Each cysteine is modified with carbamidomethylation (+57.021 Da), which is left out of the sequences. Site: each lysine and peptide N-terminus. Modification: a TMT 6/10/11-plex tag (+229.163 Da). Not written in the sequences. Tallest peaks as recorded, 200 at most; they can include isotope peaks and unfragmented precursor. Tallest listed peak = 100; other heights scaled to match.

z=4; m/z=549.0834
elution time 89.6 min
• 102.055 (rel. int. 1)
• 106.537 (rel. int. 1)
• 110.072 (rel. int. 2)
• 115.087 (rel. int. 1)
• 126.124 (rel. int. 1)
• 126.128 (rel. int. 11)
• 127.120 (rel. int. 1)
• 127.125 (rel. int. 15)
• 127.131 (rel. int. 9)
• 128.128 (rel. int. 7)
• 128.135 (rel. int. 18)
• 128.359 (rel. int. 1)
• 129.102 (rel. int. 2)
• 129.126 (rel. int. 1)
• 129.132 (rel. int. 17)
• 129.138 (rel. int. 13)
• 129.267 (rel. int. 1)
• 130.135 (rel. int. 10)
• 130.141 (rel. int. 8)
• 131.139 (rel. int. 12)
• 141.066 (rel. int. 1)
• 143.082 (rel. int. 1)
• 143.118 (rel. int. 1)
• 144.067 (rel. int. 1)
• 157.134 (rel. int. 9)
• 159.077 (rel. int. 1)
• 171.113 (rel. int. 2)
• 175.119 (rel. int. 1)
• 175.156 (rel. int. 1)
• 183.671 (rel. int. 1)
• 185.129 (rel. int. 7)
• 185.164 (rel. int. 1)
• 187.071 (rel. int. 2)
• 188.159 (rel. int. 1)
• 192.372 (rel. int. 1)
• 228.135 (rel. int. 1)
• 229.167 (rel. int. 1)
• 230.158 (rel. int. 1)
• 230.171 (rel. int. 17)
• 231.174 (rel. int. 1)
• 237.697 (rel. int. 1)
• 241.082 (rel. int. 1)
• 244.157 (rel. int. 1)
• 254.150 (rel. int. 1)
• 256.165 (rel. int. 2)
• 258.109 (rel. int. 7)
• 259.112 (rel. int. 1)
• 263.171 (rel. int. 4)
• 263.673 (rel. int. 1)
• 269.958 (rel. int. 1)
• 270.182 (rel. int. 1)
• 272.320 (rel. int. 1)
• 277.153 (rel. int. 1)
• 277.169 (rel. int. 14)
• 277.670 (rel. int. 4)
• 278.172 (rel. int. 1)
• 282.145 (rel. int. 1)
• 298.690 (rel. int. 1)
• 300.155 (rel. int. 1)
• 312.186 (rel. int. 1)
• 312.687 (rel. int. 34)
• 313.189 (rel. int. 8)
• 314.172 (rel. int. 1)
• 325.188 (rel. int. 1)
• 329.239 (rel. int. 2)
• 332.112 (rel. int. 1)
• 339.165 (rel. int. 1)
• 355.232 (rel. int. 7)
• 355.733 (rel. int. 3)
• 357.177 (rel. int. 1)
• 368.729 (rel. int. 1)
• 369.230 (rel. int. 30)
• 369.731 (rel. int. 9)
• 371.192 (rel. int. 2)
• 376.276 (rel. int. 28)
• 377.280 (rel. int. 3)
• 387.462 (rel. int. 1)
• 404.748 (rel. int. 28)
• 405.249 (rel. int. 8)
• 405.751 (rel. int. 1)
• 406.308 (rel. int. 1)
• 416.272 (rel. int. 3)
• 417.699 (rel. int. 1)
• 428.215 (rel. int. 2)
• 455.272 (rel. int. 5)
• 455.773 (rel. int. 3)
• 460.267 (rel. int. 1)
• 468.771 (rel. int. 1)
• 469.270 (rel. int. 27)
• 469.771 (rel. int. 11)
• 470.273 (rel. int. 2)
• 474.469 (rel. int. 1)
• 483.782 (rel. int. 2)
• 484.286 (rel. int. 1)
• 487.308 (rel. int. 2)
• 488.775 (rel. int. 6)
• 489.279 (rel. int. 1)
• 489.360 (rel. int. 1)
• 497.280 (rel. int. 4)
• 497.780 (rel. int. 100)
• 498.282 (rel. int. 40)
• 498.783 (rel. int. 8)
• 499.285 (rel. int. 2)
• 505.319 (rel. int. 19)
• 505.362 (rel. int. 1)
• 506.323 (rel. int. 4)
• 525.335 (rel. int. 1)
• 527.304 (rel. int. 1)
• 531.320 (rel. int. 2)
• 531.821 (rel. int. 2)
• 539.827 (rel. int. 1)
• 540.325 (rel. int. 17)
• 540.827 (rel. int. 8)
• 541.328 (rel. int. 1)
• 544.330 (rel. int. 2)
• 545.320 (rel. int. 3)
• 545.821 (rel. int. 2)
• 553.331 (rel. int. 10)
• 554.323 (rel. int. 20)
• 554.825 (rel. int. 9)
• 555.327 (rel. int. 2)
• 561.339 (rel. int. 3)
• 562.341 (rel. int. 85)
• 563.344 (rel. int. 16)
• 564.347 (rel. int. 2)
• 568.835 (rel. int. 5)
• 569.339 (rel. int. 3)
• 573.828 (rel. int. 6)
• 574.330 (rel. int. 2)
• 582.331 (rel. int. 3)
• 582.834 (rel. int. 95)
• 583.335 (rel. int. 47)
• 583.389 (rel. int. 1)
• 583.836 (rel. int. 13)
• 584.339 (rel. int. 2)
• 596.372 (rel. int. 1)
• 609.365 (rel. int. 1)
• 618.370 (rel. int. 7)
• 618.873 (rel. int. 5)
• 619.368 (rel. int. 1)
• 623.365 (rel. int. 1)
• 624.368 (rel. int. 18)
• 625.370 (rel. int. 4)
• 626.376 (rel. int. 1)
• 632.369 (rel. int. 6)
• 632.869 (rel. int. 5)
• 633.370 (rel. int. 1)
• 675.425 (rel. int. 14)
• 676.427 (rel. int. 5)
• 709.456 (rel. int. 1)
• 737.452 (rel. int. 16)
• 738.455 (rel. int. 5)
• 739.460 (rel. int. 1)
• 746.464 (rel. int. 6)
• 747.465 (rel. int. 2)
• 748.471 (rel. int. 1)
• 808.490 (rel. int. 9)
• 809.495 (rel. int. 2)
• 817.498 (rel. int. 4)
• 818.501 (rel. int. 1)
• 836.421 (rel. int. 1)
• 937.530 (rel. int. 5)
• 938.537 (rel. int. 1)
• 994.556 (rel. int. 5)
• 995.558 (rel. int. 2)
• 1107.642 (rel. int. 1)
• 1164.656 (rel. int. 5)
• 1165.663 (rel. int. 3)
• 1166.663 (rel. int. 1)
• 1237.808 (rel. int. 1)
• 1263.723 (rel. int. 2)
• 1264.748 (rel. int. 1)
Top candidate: FEVLVIRLRDSM(+15.99)IK
Est. probability: 40%
Alternative assignments: IAGSLPRFKDGSEK picked at isotope +1 (20%); another sequence or form (40%)
Fragment annotation for the first candidate: 376.276 [y1], 489.360 [y2], 994.556 [y6], 497.780 [y6^2], 1107.642 [y7], 554.323 [y7^2], 1263.723 [y8], 632.369 [y8^2], 817.498 [b5], 488.775 [y6-H2O^2], 545.320 [y7-H2O^2], 623.365 [y8-H2O^2], 102.055 [imm(E)], 230.171 [cleaved tag], 126.124 [tag reporter], 126.128 [tag reporter], 127.120 [tag reporter], 127.125 [tag reporter], 127.131 [tag reporter], 128.128 [tag reporter], 128.135 [tag reporter], 129.126 [tag reporter], 129.132 [tag reporter], 129.138 [tag reporter], 130.135 [tag reporter], 130.141 [tag reporter], 131.139 [tag reporter], 231.174 [cleaved tag 13C], 377.280 [y1 13C], 489.279 [y6-H2O^2 13C], 498.282 [y6^2 13C], 498.783 [y6^2 13C2], 499.285 [y6^2 13C3], 545.821 [y7-H2O^2 13C], 554.825 [y7^2 13C], 555.327 [y7^2 13C2], 632.869 [y8^2 13C], 633.370 [y8^2 13C2], 818.501 [b5 13C], 995.558 [y6 13C]

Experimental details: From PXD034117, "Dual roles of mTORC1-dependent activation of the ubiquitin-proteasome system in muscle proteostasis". This sample is of Mus musculus origin. The sample: material: skeletal muscle. The digesting enzyme was trypsin. Which instrument? Q Exactive HF.